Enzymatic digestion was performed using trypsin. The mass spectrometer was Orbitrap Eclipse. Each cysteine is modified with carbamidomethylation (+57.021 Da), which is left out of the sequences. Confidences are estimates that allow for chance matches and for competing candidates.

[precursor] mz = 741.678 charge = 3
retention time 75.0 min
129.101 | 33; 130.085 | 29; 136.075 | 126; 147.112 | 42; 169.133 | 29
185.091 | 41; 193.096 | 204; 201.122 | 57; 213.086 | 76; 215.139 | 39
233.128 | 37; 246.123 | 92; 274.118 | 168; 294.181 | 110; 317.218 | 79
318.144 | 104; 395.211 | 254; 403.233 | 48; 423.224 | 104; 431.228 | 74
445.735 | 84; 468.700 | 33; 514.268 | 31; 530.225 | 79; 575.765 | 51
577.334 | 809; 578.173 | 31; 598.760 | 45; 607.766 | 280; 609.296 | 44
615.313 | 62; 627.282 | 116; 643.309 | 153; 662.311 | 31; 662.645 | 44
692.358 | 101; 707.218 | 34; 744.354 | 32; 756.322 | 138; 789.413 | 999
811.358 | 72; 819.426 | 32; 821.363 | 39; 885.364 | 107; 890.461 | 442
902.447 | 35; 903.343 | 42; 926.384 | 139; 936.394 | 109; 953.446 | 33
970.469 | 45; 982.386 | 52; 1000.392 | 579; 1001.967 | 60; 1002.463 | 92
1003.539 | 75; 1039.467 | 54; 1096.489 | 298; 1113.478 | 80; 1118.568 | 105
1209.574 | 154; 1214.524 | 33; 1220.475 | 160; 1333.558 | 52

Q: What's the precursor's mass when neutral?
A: First m/z − 1.00728, then × 3: 2222.012 Da.

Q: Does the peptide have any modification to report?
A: Yes. Reportable: oxidation on M8.

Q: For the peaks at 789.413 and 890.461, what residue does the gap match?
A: The interval measures 101.048 and matches threonine (T), residue mass 101.048.

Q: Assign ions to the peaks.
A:
147.112,y1 +K
317.218,y3 +GI
577.334,y5 +PY
692.358,y6 +D
789.413,y7 +P
395.211,y7++
890.461,y8 +T
445.735,y8++
1003.539,y9 +I
1118.568,y10 +D
953.446,y17++
1001.967,y18++ +P
318.144,b3 +GYP
514.268,b5 +PV
643.309,b6 +E
1220.475,b11
1333.558,b12 +I
129.101,y1-H2O
130.085,y1-NH3
193.096,a2
615.313,a6
185.091,int PD-CO
213.086,int PD
215.139,int IT
294.181,int PPV
423.224,int PPVE
431.228,int PYGI
530.225,int PVEGM(+15.99)
627.282,int PPVEGM(+15.99)
136.075,imm Y
1002.463,y18++ M+1

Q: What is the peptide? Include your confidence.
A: GYPPVEGM(+15.99)EEDITPDPYGIK
Confidence: 99%

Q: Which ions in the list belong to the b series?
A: b3, b5, b6, b11 and b12.